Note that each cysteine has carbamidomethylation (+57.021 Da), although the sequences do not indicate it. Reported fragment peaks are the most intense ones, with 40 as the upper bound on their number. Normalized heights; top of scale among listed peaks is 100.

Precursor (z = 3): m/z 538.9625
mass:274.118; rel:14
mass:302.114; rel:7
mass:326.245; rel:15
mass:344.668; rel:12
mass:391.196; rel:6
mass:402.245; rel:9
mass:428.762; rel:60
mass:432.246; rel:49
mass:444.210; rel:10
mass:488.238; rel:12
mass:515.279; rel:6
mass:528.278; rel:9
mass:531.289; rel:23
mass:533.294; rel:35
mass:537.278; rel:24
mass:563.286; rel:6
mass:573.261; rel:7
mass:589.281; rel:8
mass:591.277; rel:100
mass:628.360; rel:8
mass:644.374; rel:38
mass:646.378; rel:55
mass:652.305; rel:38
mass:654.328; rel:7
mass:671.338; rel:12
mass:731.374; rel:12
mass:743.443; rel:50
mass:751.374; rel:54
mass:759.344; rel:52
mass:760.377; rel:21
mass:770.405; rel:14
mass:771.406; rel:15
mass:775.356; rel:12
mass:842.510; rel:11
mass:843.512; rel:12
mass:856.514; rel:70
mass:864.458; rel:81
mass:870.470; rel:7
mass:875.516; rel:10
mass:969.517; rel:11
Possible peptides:
1. KDEAFPAPLITPSTK (confidence 0.50)
2. KDEAFPAPIITPSTK (confidence 0.50)
Leucine and isoleucine cannot be told apart here.
Precursor neutral mass: 1613.866 Da
Ions assigned (first sequence):
mass:274.118; rel:14; label:none
mass:302.114; rel:7; label:none
mass:326.245; rel:15; label:none
mass:344.668; rel:12; label:b6^2
mass:391.196; rel:6; label:none
mass:402.245; rel:9; label:none
mass:428.762; rel:60; label:y8^2
mass:432.246; rel:49; label:y4
mass:444.210; rel:10; label:b4
mass:488.238; rel:12; label:none
mass:515.279; rel:6; label:y5-H2O
mass:528.278; rel:9; label:none
mass:531.289; rel:23; label:none
mass:533.294; rel:35; label:y5
mass:537.278; rel:24; label:none
mass:563.286; rel:6; label:a5
mass:573.261; rel:7; label:none
mass:589.281; rel:8; label:none
mass:591.277; rel:100; label:b5
mass:628.360; rel:8; label:none
mass:644.374; rel:38; label:none
mass:646.378; rel:55; label:y6
mass:652.305; rel:38; label:none
mass:654.328; rel:7; label:none
mass:671.338; rel:12; label:none
mass:731.374; rel:12; label:none
mass:743.443; rel:50; label:none
mass:751.374; rel:54; label:none
mass:759.344; rel:52; label:none
mass:760.377; rel:21; label:none
mass:770.405; rel:14; label:none
mass:771.406; rel:15; label:none
mass:775.356; rel:12; label:none
mass:842.510; rel:11; label:none
mass:843.512; rel:12; label:none
mass:856.514; rel:70; label:y8
mass:864.458; rel:81; label:none
mass:870.470; rel:7; label:none
mass:875.516; rel:10; label:none
mass:969.517; rel:11; label:none
Likely also present: ELKDGQVVVLENLR, 3+, precursor 537.97. Ions: y3 402.245, y4 531.289, y5 644.374, b6 671.338, y6 743.443, b7 770.405, y7 842.510

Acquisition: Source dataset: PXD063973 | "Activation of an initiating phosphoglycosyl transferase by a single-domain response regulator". Material from Myxococcus xanthus DK 1622 was analysed. Sample details: strain: DK1622 background; material: cells. For digestion, trypsin was used. Spectra were recorded on Orbitrap Exploris 480 using HCD fragmentation.